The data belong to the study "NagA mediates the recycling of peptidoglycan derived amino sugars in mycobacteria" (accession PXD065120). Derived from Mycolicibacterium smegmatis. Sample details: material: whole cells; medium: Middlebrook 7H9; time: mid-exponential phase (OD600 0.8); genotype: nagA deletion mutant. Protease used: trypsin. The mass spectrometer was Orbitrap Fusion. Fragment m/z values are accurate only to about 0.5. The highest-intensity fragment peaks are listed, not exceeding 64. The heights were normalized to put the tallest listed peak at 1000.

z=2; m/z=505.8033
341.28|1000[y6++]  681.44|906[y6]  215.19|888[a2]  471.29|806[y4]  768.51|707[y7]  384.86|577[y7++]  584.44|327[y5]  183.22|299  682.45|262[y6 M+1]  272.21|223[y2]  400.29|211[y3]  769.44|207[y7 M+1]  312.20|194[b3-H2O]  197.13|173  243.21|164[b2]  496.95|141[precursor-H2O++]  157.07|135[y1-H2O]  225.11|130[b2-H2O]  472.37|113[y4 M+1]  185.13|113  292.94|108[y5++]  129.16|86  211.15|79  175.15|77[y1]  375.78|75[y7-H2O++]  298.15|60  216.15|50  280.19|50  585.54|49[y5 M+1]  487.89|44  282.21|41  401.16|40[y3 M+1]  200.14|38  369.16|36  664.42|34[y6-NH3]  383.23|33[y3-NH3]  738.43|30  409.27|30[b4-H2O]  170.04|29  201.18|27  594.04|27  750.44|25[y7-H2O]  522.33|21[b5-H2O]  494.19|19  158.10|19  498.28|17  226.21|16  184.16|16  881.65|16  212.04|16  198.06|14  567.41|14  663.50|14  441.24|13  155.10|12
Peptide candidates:
  EISPIAKPR - 99%
Modifications: none; Calculated monoisotopic mass: 1009.5920 Da; Matched intensity: 85%; Protein match: Acetyl-coenzyme A synthetase (acsA, A0R5G1); Residues: 883-891; Protein's organism: Mycolicibacterium smegmatis; Observed mass: 1009.592 Da; Order not fixed by the main ion series: E1-I2